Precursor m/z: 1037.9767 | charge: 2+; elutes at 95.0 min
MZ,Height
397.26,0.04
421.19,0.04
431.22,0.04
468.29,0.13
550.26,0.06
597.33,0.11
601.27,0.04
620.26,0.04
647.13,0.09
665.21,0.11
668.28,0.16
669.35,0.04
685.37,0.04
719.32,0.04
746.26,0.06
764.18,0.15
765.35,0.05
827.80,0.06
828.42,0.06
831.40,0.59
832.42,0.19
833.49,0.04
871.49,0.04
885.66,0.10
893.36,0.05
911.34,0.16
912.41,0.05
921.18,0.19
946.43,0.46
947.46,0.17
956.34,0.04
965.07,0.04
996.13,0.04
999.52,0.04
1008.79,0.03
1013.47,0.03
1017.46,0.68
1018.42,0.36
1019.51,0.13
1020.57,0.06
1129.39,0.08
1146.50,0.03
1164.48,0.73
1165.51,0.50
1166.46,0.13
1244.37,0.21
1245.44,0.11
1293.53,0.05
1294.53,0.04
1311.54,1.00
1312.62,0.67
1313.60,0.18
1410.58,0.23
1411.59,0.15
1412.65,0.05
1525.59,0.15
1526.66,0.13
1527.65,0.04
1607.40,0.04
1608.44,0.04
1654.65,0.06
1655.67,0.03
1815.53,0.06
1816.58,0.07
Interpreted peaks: y3 397.26 | b4 421.19 | y4 468.29 | b5 550.26 | y5 597.33 | b6-H2O 647.13 | b6 665.21 | y6 668.28 | y6 isotope 669.35 | b7-H2O 746.26 | b7 764.18 | b7 isotope 765.35 | y14++ 827.80 | y7 831.40 | y7 isotope 832.42 | y15++ 885.66 | b8-H2O 893.36 | b8 911.34 | b8 isotope 912.41 | y16++ 921.18 | y8 946.43 | y8 isotope 947.46 | y17++ 956.34 | y9-H2O 999.52 | y9 1017.46 | y9 isotope 1018.42 | b10 1129.39 | y10-H2O 1146.50 | y10 1164.48 | y10 isotope 1165.51 | b11 1244.37 | b11 isotope 1245.44 | y11-H2O 1293.53 | y11 1311.54 | y11 isotope 1312.62 | y12 1410.58 | y12 isotope 1411.59 | y13 1525.59 | y13 isotope 1526.66 | y14 1654.65 | y14 isotope 1655.67 | b16 1815.53 | b16 isotope 1816.58
What it could be:
#1 YAADEDVFFADYAEAHLK | confident, 99%
Formula: C96H131N21O31
Calculated monoisotopic mass: 2073.9320 Da
Precursor mass error: +3.3 ppm
Explained intensity: 88%
Bond coverage: 16 of 17
From protein: L-ascorbate peroxidase, cytosolic (APX1, P48534)
Observed mass: 2073.939 Da

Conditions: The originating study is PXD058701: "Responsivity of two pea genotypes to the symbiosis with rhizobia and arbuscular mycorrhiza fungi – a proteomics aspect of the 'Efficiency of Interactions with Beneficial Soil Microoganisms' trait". The sample was sourced from Lathyrus oleraceus. Sample details: strain: k-3358 (low responsive); material: root; treatment: non-inoculated control; time: 4 weeks growth; medium: non-sterile soil. Digested with trypsin. The peptide ions were fragmented by CID; the mass spectrometer was LTQ Orbitrap. Fragment tolerance: 0.5 m/z.